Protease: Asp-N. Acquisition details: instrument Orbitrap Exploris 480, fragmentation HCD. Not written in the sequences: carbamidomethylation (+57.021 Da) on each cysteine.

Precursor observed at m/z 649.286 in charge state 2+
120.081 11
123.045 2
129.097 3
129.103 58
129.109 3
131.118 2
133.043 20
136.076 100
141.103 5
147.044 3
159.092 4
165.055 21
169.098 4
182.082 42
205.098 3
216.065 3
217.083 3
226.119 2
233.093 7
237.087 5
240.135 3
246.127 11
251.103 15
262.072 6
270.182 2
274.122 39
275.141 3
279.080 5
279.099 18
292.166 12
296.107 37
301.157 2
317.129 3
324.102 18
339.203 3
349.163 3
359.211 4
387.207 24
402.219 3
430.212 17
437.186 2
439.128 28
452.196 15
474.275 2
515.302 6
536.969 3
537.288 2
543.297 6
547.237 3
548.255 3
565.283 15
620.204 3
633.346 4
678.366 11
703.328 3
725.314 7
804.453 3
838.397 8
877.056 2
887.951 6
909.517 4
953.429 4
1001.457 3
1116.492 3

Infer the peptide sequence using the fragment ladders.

Charge 2+ and m/z 649.286 put the neutral mass of the precursor at 1296.557 Da.

With a proton (1.007) as the starting point, the b ladder from the N-terminus reads:
b2 292.166: +291.159 = a gap, perhaps K + Y
b3 452.196: +160.030 = C(+57.02)
b4 565.283: +113.087 = L/I
b5 678.366: +113.083 = L/I
b6 838.397: +160.031 = C(+57.02)
b7 1001.457: +163.060 = Y
b8 1116.492: +115.035 = D
Mass difference, last b ion to MH+ minus H2O: 163.06 = Y

Combined: [291.159]CLLCYDY. These steps give only the mass of each gap. L stands for leucine or isoleucine, which have the same mass.

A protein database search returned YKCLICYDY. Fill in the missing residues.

291.159 Da is YK, whose residues add up to 291.158.
The peptide's calculated mass is 1296.552 Da.

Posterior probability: 0.99
Ions assigned:
ion	m/z
y1	182.082
y4	620.204
b2	292.166
b3	452.196
b4	565.283
b5	678.366
b6	838.397
b7	1001.457
b8	1116.492
y2-H2O	279.099
b2-NH3	275.141
b4-NH3	548.255
a4	537.288
internal CLI	387.207
internal KCL	402.219
internal ICY	437.186
internal CYD	439.128
internal KCLI	515.302
internal CLIC	547.237
imm(C(cam))	133.043
imm(Y)	136.076